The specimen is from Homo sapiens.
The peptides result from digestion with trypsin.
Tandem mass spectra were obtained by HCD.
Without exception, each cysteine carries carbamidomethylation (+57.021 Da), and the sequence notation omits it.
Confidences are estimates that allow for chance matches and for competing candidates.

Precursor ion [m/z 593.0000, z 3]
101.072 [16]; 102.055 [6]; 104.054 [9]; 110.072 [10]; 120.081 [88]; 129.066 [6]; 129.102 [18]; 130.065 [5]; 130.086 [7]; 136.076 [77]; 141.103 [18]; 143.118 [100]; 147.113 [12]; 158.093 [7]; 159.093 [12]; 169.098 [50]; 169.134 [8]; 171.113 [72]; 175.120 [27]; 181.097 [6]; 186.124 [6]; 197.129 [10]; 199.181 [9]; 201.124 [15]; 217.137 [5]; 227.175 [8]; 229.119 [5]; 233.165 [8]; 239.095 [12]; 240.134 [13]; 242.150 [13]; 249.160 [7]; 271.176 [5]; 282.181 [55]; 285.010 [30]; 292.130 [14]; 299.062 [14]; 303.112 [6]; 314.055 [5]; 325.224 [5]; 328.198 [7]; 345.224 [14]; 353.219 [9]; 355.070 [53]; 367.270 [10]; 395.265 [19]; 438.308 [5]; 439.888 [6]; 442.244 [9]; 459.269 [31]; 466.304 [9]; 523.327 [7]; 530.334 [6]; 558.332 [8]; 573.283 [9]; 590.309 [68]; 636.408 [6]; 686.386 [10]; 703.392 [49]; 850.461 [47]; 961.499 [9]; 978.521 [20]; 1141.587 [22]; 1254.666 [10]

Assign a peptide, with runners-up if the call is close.
* GLAPALLYQFLMNGIR | confident

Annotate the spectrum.
imm Q 101.072 | imm M 104.054 | imm F 120.081 | imm Y 136.076 | int AP-CO 141.103 | a2+ 143.118 | y1-NH3+ 158.093 | int AP 169.098 | b2+ 171.113 | y1+ 175.120 | int LL-CO 199.181 | int LL 227.175 | int APA 240.134 | b3+ 242.150 | y2-NH3+ 271.176 | int LAP 282.181 | int YQ 292.130 | int MNG 303.112 | y3-NH3+ 328.198 | y3+ 345.224 | int LAPA 353.219 | int PALL 395.265 | y4-NH3+ 442.244 | y4+ 459.269 | b6+ 523.327 | int PALLY 558.332 | y5-NH3+ 573.283 | y5+ 590.309 | b7+ 636.408 | int PALLYQ 686.386 | y6+ 703.392 | y7+ 850.461 | y8-NH3+ 961.499 | y8+ 978.521 | y9+ 1141.587 | y10+ 1254.666

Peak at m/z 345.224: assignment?
The ion y3+ accounts for m/z 345.224: the last 3 residues (GIR), charge 1+.

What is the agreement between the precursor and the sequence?
Theoretical m/z 592.9992; mass error +1.4 ppm.

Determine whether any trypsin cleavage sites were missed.
There are none.